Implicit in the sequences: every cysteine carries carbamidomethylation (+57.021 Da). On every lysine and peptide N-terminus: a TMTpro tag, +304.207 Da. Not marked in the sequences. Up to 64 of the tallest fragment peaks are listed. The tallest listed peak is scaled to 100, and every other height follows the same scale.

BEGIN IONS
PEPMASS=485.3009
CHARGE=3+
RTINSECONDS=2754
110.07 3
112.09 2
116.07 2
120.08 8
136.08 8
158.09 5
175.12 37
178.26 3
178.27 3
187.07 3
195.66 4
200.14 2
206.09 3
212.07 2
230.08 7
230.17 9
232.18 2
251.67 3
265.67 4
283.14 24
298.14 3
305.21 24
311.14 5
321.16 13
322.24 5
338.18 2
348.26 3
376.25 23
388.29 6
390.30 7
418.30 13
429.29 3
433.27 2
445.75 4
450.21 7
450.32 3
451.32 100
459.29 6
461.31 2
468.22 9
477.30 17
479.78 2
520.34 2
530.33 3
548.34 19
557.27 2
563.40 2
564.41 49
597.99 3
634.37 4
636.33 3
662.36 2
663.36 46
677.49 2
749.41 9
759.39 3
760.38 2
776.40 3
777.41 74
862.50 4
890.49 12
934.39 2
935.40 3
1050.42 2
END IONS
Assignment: ATADNLIK [99%]
Molecular formula: C52[13C]14H114N12[15N]4O19; Bonds covered: 7 of 7; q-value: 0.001; Protein match: Enoyl-CoA delta isomerase 1, mitochondrial (Eci1, P42125); Protein positions: 248-255; Observed mass: 1452.881 Da; Order not shown by the fragments: none
Peaks accounted for: 187.07: internal AD; 230.08: internal DN; 305.21: tag ion; 348.26: a1; 376.25: b1; 451.32: y1; 459.29: b2-H2O; 477.30: b2; 520.34: a3; 530.33: b3-H2O; 548.34: b3; 564.41: y2; 663.36: b4; 677.49: y3; 749.41: a5; 759.39: b5-H2O; 760.38: b5-NH3; 777.41: b5; 862.50: a6; 890.49: b6

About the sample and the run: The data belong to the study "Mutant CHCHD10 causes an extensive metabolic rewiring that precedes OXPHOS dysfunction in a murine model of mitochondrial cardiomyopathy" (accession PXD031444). The sample originates from Mus musculus. The sample: material: heart. The sample was digested using trypsin. Instrument: Orbitrap Fusion Lumos, HCD.